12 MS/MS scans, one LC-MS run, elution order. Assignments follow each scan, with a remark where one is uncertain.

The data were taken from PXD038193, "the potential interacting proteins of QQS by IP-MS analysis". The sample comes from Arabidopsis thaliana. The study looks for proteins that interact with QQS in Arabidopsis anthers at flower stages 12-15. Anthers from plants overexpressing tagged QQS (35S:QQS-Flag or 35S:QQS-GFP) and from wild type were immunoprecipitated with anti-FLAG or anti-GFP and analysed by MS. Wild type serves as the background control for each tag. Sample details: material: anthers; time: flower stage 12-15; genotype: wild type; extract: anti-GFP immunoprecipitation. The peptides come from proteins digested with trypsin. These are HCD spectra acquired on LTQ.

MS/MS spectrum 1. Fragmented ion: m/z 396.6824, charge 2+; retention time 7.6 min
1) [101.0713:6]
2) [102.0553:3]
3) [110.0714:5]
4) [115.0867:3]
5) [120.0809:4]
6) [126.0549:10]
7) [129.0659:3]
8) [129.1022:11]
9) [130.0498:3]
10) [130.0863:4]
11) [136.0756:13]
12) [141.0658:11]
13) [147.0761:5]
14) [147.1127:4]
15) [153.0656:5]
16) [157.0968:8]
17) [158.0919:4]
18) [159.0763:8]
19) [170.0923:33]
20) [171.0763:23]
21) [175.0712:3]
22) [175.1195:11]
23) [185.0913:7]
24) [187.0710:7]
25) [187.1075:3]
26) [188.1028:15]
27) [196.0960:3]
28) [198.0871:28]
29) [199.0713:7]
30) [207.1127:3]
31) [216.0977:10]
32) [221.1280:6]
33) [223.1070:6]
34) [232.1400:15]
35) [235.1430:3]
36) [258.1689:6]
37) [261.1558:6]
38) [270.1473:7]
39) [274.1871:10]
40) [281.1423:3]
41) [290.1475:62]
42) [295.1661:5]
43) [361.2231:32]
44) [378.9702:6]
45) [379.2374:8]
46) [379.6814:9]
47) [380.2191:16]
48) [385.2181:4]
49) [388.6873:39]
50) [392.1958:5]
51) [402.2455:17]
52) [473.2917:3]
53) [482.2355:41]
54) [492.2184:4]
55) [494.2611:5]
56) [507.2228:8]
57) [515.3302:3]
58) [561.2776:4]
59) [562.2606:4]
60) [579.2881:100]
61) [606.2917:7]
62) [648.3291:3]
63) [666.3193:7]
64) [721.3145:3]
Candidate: ADVDMNK
Estimated confidence: 90%
Formula: C31H53N9O13S
Calculated monoisotopic mass: 791.3484 Da
Peak assignments: 129.1022 = y1-H2O, 130.0863 = y1-NH3, 147.1127 = y1, 159.0763 = a2, 187.0710 = b2, 261.1558 = y2, 392.1958 = y3, 507.2228 = y4, 606.2917 = y5, 721.3145 = y6

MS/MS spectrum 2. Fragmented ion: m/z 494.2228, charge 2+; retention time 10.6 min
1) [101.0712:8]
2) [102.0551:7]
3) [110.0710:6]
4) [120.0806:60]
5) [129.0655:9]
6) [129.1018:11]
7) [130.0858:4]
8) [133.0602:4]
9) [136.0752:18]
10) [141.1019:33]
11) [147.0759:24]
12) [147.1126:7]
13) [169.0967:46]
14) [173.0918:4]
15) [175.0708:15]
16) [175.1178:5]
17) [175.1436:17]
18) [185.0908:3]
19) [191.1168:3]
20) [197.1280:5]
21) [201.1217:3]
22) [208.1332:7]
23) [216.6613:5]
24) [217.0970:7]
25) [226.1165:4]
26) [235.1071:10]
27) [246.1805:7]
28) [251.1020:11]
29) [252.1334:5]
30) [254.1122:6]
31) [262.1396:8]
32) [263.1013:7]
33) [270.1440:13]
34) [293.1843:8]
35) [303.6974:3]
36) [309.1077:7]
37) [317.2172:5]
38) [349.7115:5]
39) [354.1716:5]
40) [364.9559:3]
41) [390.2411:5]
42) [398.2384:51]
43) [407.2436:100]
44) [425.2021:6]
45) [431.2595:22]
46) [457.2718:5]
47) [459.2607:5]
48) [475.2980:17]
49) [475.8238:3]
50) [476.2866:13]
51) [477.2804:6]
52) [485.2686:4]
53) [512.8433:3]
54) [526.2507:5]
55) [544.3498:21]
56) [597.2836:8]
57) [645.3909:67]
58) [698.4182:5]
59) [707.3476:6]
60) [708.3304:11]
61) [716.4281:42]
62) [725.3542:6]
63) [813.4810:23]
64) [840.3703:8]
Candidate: FDQATYDK
Estimated confidence: 98%
Formula: C44H62N10O16
Calculated monoisotopic mass: 986.4345 Da
Peak assignments: 101.0712 = immonium Q, 120.0806 = immonium F, 129.1018 = y1-H2O, 130.0858 = y1-NH3, 136.0752 = immonium Y, 147.1126 = y1, 235.1071 = a2, 262.1396 = y2, 263.1013 = b2, 354.1716 = y6-H2O++, 425.2021 = y3, 526.2507 = y4, 597.2836 = y5, 725.3542 = y6, 840.3703 = y7

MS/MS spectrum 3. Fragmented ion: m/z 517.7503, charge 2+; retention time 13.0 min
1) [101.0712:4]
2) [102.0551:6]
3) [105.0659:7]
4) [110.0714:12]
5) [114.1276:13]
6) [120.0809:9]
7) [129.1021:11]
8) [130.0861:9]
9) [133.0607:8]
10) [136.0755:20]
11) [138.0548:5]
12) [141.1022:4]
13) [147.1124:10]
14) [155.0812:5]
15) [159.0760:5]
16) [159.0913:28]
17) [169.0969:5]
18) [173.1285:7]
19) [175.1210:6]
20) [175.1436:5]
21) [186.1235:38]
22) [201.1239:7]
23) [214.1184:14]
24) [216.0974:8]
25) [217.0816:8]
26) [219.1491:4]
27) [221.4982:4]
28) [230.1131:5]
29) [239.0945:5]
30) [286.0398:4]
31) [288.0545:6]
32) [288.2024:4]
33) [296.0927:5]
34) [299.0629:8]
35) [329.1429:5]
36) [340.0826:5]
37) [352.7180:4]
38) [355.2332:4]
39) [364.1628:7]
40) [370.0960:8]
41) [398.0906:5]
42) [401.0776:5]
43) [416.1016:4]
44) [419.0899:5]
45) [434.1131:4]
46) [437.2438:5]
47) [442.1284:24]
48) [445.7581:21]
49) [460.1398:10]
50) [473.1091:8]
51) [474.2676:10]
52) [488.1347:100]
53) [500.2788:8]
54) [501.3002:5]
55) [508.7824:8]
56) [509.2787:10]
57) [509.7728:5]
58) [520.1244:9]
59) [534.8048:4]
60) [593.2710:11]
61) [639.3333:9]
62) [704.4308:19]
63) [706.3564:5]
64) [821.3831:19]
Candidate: NVDLGTAC[+57.0215]GK
Estimated confidence: 99%
Formula: C41H71N13O16S
Calculated monoisotopic mass: 1033.4862 Da
Peak assignments: 129.1021 = y1-H2O, 130.0861 = y1-NH3, 147.1124 = y1, 186.1235 = a2, 214.1184 = b2, 329.1429 = b3, 364.1628 = y3, 593.2710 = y6, 706.3564 = y7, 821.3831 = y8

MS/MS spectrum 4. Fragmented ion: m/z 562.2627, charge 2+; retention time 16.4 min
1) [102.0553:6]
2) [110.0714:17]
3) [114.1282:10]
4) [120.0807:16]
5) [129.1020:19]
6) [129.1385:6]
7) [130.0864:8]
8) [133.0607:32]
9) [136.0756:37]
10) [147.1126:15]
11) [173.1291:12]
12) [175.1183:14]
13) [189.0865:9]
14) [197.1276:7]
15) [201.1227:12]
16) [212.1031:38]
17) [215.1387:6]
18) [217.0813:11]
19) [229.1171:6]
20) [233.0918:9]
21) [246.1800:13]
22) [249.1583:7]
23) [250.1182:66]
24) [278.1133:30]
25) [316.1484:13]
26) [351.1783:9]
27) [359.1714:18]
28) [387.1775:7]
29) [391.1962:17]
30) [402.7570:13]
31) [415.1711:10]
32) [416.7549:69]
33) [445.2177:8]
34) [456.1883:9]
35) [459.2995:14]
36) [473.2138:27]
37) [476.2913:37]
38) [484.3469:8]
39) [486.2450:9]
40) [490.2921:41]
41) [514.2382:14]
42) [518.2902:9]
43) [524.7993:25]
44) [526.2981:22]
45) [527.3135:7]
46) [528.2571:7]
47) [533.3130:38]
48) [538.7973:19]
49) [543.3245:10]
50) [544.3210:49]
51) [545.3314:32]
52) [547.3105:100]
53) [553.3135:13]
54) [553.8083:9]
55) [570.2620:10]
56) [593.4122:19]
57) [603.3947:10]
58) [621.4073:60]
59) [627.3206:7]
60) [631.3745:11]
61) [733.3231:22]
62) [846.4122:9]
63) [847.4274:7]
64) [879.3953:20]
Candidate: NYIYGGHVSN
Estimated confidence: 50%
Peak assignments: 110.0714 = immonium H, 133.0607 = y1, 136.0756 = immonium Y, 250.1182 = a2, 278.1133 = b2, 391.1962 = b3, 570.2620 = y6, 733.3231 = y7, 846.4122 = y8

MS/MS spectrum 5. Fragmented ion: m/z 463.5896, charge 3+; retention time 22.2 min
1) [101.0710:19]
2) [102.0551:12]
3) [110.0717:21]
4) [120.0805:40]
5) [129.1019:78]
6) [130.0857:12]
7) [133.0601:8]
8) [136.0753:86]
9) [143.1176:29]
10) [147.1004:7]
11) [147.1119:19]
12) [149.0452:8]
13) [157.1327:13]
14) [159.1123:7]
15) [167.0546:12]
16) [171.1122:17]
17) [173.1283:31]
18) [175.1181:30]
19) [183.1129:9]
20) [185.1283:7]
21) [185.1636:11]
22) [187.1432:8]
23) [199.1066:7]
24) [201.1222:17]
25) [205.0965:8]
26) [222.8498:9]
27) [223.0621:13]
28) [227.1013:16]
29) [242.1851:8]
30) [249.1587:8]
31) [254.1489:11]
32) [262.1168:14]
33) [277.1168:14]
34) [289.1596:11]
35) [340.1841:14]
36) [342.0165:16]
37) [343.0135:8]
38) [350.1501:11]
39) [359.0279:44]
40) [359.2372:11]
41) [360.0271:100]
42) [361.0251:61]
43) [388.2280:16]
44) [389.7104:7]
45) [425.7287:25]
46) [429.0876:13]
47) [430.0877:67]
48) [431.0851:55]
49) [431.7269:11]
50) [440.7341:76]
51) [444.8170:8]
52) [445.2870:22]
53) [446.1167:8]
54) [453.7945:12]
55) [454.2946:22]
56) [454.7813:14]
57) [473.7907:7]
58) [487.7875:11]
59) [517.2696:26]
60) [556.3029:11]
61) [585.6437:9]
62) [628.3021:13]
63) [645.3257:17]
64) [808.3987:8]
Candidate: LKPELYQEVNR
Estimated confidence: 98%
Formula: C62H101N17O19
Calculated monoisotopic mass: 1387.7460 Da
Peak assignments: 101.0710 = immonium Q, 102.0551 = immonium E, 136.0753 = immonium Y, 175.1181 = y1, 242.1851 = b2, 289.1596 = y2, 388.2280 = y3, 517.2696 = y4, 628.3021 = y5-NH3, 645.3257 = y5

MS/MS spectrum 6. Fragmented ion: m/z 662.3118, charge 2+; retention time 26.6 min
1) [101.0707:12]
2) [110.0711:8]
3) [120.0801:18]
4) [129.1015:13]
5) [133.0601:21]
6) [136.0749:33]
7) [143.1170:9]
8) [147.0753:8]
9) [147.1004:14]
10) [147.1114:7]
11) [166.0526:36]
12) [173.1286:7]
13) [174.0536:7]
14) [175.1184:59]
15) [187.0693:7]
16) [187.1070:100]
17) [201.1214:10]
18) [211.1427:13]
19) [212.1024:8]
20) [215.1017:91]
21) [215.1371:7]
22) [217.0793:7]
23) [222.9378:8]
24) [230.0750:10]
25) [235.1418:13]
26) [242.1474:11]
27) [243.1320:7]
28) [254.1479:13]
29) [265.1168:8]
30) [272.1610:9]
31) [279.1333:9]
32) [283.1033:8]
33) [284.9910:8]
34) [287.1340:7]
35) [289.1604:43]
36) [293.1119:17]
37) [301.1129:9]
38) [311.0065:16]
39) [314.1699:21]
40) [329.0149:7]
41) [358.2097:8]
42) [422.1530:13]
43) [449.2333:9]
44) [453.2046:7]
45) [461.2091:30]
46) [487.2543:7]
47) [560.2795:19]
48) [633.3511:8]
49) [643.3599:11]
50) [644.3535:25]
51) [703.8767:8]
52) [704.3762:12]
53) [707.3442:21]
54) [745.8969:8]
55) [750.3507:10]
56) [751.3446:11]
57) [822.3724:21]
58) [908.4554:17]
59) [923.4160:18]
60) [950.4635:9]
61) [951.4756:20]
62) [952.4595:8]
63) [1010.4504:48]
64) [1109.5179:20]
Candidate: DVVSTDFVGDNR
Estimated confidence: 99%
Formula: C55H86N16O22
Calculated monoisotopic mass: 1322.6103 Da
Peak assignments: 120.0801 = immonium F, 175.1184 = y1, 187.1070 = a2, 215.1017 = b2, 217.0793 = int TD, 230.0750 = int DN, 289.1604 = y2, 314.1699 = b3, 453.2046 = y8-H2O++, 461.2091 = y4, 560.2795 = y5, 707.3442 = y6, 822.3724 = y7, 923.4160 = y8, 1010.4504 = y9, 1109.5179 = y10

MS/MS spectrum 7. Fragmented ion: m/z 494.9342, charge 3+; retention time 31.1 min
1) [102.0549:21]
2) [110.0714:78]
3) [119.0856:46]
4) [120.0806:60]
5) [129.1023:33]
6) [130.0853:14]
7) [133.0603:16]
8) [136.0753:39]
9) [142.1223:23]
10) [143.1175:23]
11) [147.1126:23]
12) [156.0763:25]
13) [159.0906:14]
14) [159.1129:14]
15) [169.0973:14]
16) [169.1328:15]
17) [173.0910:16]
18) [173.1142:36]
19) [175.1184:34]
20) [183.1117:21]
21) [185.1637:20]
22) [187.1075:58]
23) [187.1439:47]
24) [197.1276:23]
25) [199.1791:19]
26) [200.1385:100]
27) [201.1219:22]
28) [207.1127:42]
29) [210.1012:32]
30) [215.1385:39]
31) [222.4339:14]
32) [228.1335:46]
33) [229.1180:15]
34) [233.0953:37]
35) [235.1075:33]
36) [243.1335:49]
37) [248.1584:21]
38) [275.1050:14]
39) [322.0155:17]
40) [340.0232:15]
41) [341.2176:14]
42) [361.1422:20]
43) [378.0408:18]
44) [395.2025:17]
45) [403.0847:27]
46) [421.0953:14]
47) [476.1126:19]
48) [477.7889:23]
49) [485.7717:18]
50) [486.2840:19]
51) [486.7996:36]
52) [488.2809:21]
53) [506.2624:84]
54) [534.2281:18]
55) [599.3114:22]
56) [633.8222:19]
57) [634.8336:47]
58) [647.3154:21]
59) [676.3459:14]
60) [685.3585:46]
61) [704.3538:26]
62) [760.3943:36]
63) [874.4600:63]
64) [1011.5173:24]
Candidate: ITASVHGLTDIAER
Estimated confidence: 99%
Formula: C63H107N19O22
Calculated monoisotopic mass: 1481.7838 Da
Peak assignments: 102.0549 = immonium E, 110.0714 = immonium H, 175.1184 = y1, 187.1439 = a2, 197.1276 = b2-H2O, 215.1385 = b2, 395.2025 = int ASVH, 488.2809 = y4, 506.2624 = y9++, 599.3114 = y11++, 634.8336 = y12++, 676.3459 = y13-H2O++, 685.3585 = y13++, 704.3538 = y6, 874.4600 = y8, 1011.5173 = y9

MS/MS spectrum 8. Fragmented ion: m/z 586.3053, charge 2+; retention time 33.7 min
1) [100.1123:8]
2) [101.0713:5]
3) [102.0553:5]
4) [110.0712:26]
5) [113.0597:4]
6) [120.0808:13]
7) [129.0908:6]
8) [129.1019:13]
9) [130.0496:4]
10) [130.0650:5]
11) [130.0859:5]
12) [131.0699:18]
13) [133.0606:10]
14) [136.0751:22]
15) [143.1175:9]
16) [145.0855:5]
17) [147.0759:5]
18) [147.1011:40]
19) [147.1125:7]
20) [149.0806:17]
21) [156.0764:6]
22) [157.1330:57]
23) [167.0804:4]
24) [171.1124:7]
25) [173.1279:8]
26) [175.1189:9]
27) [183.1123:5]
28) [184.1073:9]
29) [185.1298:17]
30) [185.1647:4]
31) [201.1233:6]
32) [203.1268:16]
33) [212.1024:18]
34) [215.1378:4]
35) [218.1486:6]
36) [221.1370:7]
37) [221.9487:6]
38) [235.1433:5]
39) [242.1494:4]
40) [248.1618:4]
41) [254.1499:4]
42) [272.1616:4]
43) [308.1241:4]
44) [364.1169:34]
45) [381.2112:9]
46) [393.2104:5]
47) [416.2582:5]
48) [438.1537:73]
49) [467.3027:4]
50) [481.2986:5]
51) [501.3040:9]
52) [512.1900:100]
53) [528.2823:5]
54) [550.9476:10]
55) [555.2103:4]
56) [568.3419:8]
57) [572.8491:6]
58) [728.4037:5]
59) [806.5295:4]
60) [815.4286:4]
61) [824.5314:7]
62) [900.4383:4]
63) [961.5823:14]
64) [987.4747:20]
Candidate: ALSGDSLFYAK
Estimated confidence: 95%
Formula: C54H82N12O17
Calculated monoisotopic mass: 1170.5921 Da
Peak assignments: 120.0808 = immonium F, 129.1019 = y1-H2O, 130.0859 = y1-NH3, 136.0751 = immonium Y, 147.1125 = y1, 157.1330 = a2, 185.1298 = b2, 201.1233 = y2-NH3, 218.1486 = y2, 254.1499 = b3-H2O, 272.1616 = b3, 381.2112 = y3, 528.2823 = y4, 728.4037 = y6, 900.4383 = y8, 987.4747 = y9

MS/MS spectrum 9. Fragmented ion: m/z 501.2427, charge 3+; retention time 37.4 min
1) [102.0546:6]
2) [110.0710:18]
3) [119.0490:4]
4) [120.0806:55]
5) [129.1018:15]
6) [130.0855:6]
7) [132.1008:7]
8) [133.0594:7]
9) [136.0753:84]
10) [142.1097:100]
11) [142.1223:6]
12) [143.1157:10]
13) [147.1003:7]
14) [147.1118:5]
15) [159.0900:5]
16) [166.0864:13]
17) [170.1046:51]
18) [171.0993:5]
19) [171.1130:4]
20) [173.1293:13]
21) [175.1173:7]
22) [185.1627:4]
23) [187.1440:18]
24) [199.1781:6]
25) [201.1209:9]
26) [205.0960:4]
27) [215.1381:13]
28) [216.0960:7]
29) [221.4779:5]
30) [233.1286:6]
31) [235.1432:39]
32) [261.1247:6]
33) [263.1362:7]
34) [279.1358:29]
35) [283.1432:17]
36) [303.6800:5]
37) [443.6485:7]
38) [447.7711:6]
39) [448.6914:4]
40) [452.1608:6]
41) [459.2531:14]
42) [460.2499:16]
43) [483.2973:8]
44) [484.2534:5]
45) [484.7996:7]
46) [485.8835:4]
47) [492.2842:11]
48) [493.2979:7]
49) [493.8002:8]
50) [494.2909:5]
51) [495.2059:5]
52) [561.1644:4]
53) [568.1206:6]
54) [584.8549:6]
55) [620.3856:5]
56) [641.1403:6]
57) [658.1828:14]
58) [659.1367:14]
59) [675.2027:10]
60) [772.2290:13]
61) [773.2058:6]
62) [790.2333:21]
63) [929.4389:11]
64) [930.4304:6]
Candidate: YVFYDFAHPSQK
Estimated confidence: 35%
Peak assignments: 110.0710 = immonium H, 120.0806 = immonium F, 129.1018 = y1-H2O, 130.0855 = y1-NH3, 136.0753 = immonium Y, 147.1118 = y1, 235.1432 = a2, 263.1362 = b2, 459.2531 = y4, 929.4389 = y8

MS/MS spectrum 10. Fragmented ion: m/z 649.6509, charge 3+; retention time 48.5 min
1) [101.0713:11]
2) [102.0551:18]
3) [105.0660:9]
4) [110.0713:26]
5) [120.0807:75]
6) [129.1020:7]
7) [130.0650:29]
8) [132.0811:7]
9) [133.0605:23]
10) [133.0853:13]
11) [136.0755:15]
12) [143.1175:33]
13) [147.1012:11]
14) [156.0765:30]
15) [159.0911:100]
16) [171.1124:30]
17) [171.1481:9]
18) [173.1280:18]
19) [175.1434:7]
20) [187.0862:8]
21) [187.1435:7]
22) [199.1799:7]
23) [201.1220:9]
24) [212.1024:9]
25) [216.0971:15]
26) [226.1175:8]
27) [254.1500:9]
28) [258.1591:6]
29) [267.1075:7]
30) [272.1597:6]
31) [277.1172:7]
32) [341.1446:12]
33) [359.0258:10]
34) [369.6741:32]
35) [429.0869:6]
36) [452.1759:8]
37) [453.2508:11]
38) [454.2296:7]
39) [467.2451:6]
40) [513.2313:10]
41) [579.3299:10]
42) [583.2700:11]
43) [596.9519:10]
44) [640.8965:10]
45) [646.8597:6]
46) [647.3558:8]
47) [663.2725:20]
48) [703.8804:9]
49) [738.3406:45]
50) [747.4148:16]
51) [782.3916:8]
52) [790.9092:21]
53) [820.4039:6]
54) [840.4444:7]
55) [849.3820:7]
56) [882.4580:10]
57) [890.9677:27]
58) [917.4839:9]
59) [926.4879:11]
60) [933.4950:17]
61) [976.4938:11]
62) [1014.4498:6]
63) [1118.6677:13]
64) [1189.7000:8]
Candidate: IGIAHSPAWFEPQDLEH
Estimated confidence: 90%
Formula: C90H127N23O26
Calculated monoisotopic mass: 1945.9323 Da
Peak assignments: 101.0713 = immonium Q, 102.0551 = immonium E, 110.0713 = immonium H, 120.0807 = immonium F, 143.1175 = a2, 156.0765 = y1, 159.0911 = immonium W, 171.1124 = b2, 226.1175 = int PQ, 267.1075 = y2-H2O, 277.1172 = int FE, 341.1446 = int PQD, 369.6741 = y6++, 454.2296 = int PQDL, 467.2451 = b9++, 513.2313 = y4, 579.3299 = b6, 583.2700 = int PQDLE, 738.3406 = y6, 747.4148 = b8, 933.4950 = b9, 1014.4498 = y8

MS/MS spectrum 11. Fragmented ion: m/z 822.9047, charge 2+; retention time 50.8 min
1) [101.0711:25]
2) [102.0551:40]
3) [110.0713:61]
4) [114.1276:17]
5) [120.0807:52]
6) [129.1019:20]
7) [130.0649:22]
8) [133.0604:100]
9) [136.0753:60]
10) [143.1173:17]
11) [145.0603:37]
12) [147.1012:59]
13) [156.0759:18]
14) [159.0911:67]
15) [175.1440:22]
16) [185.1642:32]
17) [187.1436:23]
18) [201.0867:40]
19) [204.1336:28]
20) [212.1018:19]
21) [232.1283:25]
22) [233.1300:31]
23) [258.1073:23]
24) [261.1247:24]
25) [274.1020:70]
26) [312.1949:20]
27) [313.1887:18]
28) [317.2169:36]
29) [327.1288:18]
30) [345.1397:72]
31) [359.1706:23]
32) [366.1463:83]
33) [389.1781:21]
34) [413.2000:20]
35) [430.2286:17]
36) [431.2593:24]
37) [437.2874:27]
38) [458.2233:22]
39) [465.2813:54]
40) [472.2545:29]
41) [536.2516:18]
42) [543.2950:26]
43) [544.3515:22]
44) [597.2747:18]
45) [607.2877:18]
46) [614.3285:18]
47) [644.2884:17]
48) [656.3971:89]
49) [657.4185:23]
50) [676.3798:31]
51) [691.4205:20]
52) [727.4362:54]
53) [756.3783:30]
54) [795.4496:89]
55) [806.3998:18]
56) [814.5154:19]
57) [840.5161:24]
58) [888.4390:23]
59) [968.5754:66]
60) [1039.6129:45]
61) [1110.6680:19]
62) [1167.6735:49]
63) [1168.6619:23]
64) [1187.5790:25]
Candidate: SGEALDAIGPHFFAVN
Estimated confidence: 99%
Formula: C75H109N19O23
Calculated monoisotopic mass: 1643.7944 Da
Peak assignments: 102.0551 = immonium E, 110.0713 = immonium H, 120.0807 = immonium F, 133.0604 = y1, 145.0603 = b2, 232.1283 = y2, 258.1073 = int GEA, 274.1020 = b3, 327.1288 = b4-H2O, 345.1397 = b4, 430.2286 = a5, 458.2233 = b5, 644.2884 = b7, 888.4390 = y8, 1187.5790 = y11

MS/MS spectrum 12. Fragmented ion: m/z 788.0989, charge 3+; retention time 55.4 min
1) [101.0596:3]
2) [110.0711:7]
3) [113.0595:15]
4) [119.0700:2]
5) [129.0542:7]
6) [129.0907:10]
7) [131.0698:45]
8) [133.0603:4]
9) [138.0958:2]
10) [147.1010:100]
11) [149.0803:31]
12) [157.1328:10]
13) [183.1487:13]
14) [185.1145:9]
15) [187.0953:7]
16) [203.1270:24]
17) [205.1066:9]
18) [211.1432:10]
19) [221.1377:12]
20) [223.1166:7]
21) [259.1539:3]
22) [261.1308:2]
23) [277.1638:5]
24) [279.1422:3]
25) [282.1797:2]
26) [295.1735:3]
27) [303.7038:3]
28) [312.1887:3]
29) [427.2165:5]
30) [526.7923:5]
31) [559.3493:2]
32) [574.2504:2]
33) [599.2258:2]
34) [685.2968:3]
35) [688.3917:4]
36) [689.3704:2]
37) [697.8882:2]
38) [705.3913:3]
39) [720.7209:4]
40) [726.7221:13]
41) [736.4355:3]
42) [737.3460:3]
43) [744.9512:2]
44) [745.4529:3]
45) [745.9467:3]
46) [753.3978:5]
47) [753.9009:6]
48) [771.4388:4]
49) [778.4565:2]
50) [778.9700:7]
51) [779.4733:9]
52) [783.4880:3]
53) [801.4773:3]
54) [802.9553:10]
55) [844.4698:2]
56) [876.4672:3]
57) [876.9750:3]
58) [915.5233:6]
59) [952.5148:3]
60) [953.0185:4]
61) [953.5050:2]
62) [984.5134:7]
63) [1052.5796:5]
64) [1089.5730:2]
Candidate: ALPLTDM[+15.9949]PLGTAIHNIEITLGR
Estimated confidence: 90%
Formula: C104H176N28O32S
Calculated monoisotopic mass: 2361.2726 Da
Peak assignments: 110.0711 = immonium H, 157.1328 = a2, 282.1797 = b3, 526.7923 = y9++, 559.3493 = y5, 688.3917 = y6, 689.3704 = y13-NH3++, 697.8882 = y13++, 726.7221 = y20+++, 801.4773 = y7, 802.9553 = y15++, 844.4698 = y16-CH4SO++, 876.4672 = y16++, 876.9750 = y16++ M+1, 915.5233 = y8, 952.5148 = y18-CH4SO++, 953.0185 = y18-CH4SO++ M+1, 984.5134 = y18++, 1052.5796 = y9, 1089.5730 = y20++